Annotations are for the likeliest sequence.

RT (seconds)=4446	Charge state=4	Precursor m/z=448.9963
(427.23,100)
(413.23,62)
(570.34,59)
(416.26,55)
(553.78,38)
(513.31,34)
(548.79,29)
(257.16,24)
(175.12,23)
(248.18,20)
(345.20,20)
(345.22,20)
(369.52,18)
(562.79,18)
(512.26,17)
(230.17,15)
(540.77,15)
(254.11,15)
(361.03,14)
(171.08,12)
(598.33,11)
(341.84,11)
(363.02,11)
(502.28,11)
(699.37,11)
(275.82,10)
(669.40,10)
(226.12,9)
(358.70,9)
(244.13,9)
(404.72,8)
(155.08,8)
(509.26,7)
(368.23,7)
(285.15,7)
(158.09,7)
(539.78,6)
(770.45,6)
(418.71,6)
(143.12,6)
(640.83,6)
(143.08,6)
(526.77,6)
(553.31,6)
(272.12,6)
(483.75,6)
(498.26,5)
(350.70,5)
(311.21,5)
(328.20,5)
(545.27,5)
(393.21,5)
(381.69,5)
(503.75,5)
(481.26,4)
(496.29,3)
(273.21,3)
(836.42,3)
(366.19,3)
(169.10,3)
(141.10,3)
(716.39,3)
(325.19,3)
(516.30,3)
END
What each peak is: 141.10 (int. PA-CO), 143.08 (int. P[Oxidation]G-CO), 155.08 (int. GP), 158.09 (y1-NH3), 169.10 (int. PA), 171.08 (int. P[Oxidation]G), 175.12 (y1), 226.12 (int. GPA), 230.17 (intact tag), 254.11 (int. P[Oxidation]GT-H2O), 257.16 (y5^2), 272.12 (int. P[Oxidation]GT), 285.15 (b6^3), 325.19 (int. VGPA), 328.20 (y3-NH3), 341.84 (b8^3), 345.20 (b1), 345.22 (y3), 358.70 (b5^2), 416.26 (y4), 418.71 (b6-NH3^2), 427.23 (b6^2), 483.75 (b7^2), 496.29 (y5-NH3), 503.75 (b8-NH3^2), 512.26 (b8^2), 513.31 (y5), 553.31 (y6-NH3), 553.78 (b9-H2O^2), 562.79 (b9^2), 570.34 (y6), 598.33 (precursor^3), 640.83 (b11^2), 669.40 (y7), 699.37 (b5-NH3), 716.39 (b5), 770.45 (y8), 836.42 (b6-NH3)
Candidate: [TMT6plex]-DGRTGHP[Oxidation]GTVGPAGIR
Confidence: very likely, 90%
Calculated mass: 1791.9543 Da
Backbone bonds with an ion: 11 of 15
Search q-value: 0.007
Taxon: Homo sapiens
Measured neutral mass: 1791.956 Da

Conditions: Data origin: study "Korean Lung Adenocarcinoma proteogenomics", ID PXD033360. The biological source of the sample is Homo sapiens. Experimental condition: material: lung tissue; clinical group: never-smoker lung adenocarcinoma without EGFR or ALK alteration; extract: tryptic peptides, high-pH reversed-phase fraction, global proteome; fraction: 24. For digestion, trypsin was used. How were the spectra acquired? On Q Exactive, using HCD.